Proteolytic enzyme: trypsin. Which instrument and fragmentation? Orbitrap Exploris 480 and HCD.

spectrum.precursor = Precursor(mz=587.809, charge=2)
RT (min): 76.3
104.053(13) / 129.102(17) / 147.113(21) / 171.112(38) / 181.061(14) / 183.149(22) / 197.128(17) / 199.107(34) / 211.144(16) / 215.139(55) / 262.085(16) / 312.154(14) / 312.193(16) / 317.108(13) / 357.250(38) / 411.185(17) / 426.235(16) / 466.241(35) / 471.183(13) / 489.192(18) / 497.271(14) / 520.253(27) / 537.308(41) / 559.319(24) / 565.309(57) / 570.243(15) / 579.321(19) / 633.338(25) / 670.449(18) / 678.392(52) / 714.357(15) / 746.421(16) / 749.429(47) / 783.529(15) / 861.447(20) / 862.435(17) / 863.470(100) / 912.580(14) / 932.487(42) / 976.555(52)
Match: EIADLIANGMK
Confidence: 0.99
Bonds covered: 6 of 10 | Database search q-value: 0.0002
Annotation: 147.113 is y1, 520.253 is y5, 633.338 is y6, 746.421 is y7, 861.447 is y8, 932.487 is y9, 129.102 is y1-H2O, 411.185 is b4-H2O, 215.139 is a2, 104.053 is immonium M
Probable co-eluting peptide: TPLNAIVGFSR/2 at m/z 587.84, with 199.107 is b2, 312.193 is b3, 426.235 is b4, 466.241 is y4, 497.271 is b5, 565.309 is y5, 678.392 is y6, 749.429 is y7, 863.470 is y8, 976.555 is y9